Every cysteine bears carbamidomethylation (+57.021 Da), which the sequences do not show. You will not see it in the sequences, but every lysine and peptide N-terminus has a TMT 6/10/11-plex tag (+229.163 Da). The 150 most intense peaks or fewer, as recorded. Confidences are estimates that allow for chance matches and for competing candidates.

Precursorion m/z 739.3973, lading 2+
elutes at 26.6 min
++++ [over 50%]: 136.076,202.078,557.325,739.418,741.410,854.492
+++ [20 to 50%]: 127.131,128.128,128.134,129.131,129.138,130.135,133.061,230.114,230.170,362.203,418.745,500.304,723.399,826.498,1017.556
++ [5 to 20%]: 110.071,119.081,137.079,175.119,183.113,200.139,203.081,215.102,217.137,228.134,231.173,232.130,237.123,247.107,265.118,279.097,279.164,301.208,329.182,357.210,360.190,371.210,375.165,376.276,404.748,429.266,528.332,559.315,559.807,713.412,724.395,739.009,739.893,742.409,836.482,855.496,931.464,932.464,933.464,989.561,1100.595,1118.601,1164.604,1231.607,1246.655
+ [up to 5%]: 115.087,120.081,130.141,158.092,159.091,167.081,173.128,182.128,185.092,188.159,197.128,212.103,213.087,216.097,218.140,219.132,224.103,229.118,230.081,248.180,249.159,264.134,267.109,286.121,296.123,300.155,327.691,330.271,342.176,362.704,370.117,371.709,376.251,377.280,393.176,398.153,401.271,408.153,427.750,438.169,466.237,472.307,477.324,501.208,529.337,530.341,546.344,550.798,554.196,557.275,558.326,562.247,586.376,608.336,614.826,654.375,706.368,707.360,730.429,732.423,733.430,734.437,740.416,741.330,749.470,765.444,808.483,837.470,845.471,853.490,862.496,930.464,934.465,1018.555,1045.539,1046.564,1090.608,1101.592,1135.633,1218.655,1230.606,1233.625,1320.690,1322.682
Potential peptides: {"AQAGPSLYTQVN": 0.99}
Precursor mass error: +1.7 ppm
Cleavages seen: 11 of 11
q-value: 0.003
From protein: S1/P1 Nuclease (EU348_11205, A0A411DMY0)
Protein positions: 100-111
Precursor neutral mass: 1476.780 Da
Cleavage: one end was not made by the enzyme
Order taken from the database: none
Marked peaks:
- 133.061: y1+ +N
- 232.130: y2+ +V
- 360.190: y3+ +Q
- 301.208: b1+ +A
- 429.266: b2+ +Q
- 500.304: b3+ +A
- 557.325: b4+ +G
- 654.375: b5+ +P
- 741.410: b6+ +S
- 854.492: b7+ +L
- 1017.556: b8+ +Y
- 1118.601: b9+ +T
- 1246.655: b10+ +Q
- 215.102: y2-NH3+
- 342.176: y3-H2O+
- 723.399: b6-H2O+
- 836.482: b7-H2O+
- 837.470: b7-NH3+
- 1100.595: b9-H2O+
- 401.271: a2+
- 472.307: a3+
- 713.412: a6+
- 826.498: a7+
- 989.561: a8+
- 1090.608: a9+
- 167.081: internal PS-H2O
- 185.092: internal PS
- 200.139: internal QV-CO
- 212.103: internal TQ-H2O
- 228.134: internal QV
- 230.114: internal TQ
- 237.123: internal YT-CO
- 247.107: internal YT-H2O
- 265.118: internal YT
- 329.182: internal TQV
- 375.165: internal YTQ-H2O
- 393.176: internal YTQ
- 136.076: imm Y
- 230.170: intact tag
- 127.131: reporter ion
- 128.128: reporter ion
- 128.134: reporter ion
- 129.131: reporter ion
- 129.138: reporter ion
- 130.135: reporter ion
- 130.141: reporter ion
- 137.079: imm Y 13C
- 231.173: intact tag 13C
- 558.326: b4+ 13C
- 742.409: b6+ 13C
- 855.496: b7+ 13C
- 1018.555: b8+ 13C
- 1101.592: b9-H2O+ 13C

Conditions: Sample: Chryseobacterium sp. P567. Sample details: strain: WX1; material: cells; time: 24 h; medium: doxycycline degradation medium. The protease here was trypsin. Mass spectrometer: Orbitrap Exploris 480. Fragmentation method: HCD.